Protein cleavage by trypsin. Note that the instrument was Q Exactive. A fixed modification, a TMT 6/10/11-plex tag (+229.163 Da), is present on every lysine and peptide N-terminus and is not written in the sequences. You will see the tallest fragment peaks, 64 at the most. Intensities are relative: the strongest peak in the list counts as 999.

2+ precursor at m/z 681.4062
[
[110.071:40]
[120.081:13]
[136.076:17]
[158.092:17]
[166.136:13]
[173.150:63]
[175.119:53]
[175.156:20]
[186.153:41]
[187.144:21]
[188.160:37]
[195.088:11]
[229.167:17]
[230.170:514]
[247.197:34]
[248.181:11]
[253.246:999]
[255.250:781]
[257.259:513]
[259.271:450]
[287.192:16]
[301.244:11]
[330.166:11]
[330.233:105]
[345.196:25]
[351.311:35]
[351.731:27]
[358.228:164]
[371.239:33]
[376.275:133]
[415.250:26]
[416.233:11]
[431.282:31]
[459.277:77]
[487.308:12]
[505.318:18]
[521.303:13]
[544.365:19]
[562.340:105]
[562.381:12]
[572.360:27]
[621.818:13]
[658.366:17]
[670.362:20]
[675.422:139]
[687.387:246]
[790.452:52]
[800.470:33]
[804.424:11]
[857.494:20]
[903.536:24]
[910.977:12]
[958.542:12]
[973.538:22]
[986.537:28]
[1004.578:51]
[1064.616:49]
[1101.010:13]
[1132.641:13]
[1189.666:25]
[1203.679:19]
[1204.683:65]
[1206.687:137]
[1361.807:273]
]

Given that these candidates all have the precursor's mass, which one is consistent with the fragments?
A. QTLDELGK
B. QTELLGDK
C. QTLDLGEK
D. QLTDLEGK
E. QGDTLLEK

Option: C; peptide: QTLDLGEK. The counts of b and y ions that match are 10 for A, 6 for B, 14 for C, 10 for D and 7 for E.

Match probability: 99%
Labelled peaks: 376.275 is y1 | 505.318 is y2 | 562.340 is y3 | 675.422 is y4 | 790.452 is y5 | 903.536 is y6 | 1004.578 is y7 | 358.228 is b1 | 459.277 is b2 | 572.360 is b3 | 687.387 is b4 | 800.470 is b5 | 857.494 is b6 | 986.537 is b7 | 487.308 is y2-18 | 670.362 is b4-17 | 330.233 is a1 | 431.282 is a2 | 544.365 is a3 | 958.542 is a7 | 1361.807 is parent | 330.166 is int. TLD | 230.170 is tag ion